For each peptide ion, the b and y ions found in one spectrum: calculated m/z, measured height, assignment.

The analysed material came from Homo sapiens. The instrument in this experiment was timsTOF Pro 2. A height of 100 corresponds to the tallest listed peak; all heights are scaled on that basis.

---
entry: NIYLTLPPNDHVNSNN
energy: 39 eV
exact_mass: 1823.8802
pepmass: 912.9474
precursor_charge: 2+
peak_list:
  - [391.198, 55.6, "b3"]
  - [504.282, 40.7, "b4"]
  - [605.329, 65.7, "b5"]
  - [684.306, 64.8, "y6"]
  - [718.413, 100.0, "b6"]
  - [799.333, 50.9, "y7"]
  - [815.466, 43.5, "b7"]
  - [1010.429, 42.6, "y9"]
  - [1107.481, 41.7, "y10"]
  - [1220.565, 19.4, "y11"]
  - [1321.613, 16.7, "y12"]
  - [1434.697, 34.3, "y13"]

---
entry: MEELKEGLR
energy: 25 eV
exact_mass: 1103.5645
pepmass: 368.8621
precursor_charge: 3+
peak_list:
  - [288.203, 13.5, "y2"]
  - [301.685, 23.8, "y5(2+)"]
  - [345.224, 23.6, "y3"]
  - [390.133, 10.1, "b3"]
  - [474.267, 100.0, "y4"]
  - [602.362, 37.7, "y5"]
  - [715.446, 20.8, "y6"]
  - [844.489, 12.0, "y7"]

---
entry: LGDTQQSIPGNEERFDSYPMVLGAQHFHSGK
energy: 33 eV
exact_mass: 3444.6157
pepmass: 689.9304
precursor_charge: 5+
peak_list:
  - [286.140, 48.1, "b3"]
  - [291.166, 29.2, "y3"]
  - [356.680, 63.2, "y6(2+)"]
  - [387.187, 26.0, "b4"]
  - [428.225, 55.1, "y4"]
  - [484.738, 60.0, "y9(2+)"]
  - [515.246, 58.9, "b5"]
  - [541.281, 91.4, "y10(2+)"]
  - [575.294, 61.1, "y5"]
  - [590.815, 70.3, "y11(2+)"]
  - [643.305, 49.2, "b6"]
  - [656.335, 32.4, "y12(2+)"]
  - [704.861, 100.0, "y13(2+)"]
  - [712.353, 30.3, "y6"]
  - [730.337, 69.2, "b7"]
  - [786.393, 45.4, "y14(2+)"]
  - [840.411, 14.1, "y7"]
  - [843.421, 23.8, "b8"]
  - [894.413, 16.8, "b16(2+)"]
  - [911.448, 54.1, "y8"]
  - [937.929, 43.2, "b17(2+)"]
  - [968.470, 82.2, "y9"]
  - [997.495, 35.7, "b10"]
  - [1081.554, 55.1, "y10"]
  - [1103.529, 50.3, "y19(2+)"]
  - [1133.508, 54.1, "b20(2+)"]
  - [1180.622, 25.4, "y11"]
  - [1253.582, 22.2, "y22(2+)"]
  - [1303.613, 38.9, "b24(2+)"]

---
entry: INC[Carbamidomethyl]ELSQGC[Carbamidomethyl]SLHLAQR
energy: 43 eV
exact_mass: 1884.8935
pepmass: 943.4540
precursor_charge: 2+
peak_list:
  - [228.134, 58.3, "b2"]
  - [303.178, 52.5, "y2"]
  - [374.215, 95.6, "y3"]
  - [388.165, 100.0, "b3"]
  - [487.299, 64.6, "y4"]
  - [517.208, 57.0, "b4"]
  - [624.358, 84.2, "y5"]
  - [630.292, 25.3, "b5"]
  - [717.324, 47.5, "b6"]
  - [737.442, 36.7, "y6"]
  - [824.474, 20.9, "y7"]
  - [845.382, 42.4, "b7"]
  - [902.404, 25.3, "b8"]
  - [984.504, 19.6, "y8"]
  - [1041.526, 64.6, "y9"]
  - [1149.466, 36.7, "b10"]
  - [1169.584, 29.7, "y10"]
  - [1256.616, 72.8, "y11"]
  - [1262.550, 20.9, "b11"]
  - [1369.700, 36.7, "y12"]
  - [1399.609, 15.8, "b12"]
  - [1583.730, 20.9, "b14"]